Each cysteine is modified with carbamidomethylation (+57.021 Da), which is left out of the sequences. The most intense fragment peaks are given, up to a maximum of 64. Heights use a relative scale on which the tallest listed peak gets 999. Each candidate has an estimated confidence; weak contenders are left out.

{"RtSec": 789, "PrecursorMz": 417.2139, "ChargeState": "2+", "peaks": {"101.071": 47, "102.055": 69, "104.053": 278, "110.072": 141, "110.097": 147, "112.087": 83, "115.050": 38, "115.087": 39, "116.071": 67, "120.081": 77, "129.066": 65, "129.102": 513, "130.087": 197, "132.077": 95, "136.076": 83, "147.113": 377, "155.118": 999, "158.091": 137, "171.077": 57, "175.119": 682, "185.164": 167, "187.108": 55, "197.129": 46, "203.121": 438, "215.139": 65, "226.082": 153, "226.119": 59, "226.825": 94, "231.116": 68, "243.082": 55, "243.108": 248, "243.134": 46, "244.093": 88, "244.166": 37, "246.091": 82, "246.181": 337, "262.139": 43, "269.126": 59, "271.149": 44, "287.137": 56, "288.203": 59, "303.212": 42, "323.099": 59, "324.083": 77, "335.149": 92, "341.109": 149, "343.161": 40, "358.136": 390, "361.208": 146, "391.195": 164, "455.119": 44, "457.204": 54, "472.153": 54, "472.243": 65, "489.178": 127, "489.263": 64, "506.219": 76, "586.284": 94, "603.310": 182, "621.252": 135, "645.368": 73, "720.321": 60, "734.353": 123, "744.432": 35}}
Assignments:
y1 147.113
y2 246.181
y3 361.208
y4 489.263
y5 603.310
y6 734.353
b2 231.116
y1-H2O 129.102
y1-NH3 130.087
y4-NH3 472.243
y5-NH3 586.284
a2 203.121
QDV internal 343.161
NQD internal 358.136
NQDV internal 457.204
MNQD internal 489.178
immonium Q 101.071
immonium M 104.053
Top hit: VMNQDVK [very strong]
Modifications: none
Chemical formula: C34H60N10O12S
Theoretical neutral mass: 832.4113 Da
Precursor error: +2.3 ppm
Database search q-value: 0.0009
Residues whose order the peaks leave open: none

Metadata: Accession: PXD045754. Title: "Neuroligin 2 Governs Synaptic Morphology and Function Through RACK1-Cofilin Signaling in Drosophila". The biological material was derived from Drosophila melanogaster. Recorded for this sample: extract: affinity pull-down. The peptides result from digestion with trypsin. The mass spectrometer used was Q Exactive, with HCD as the fragmentation method.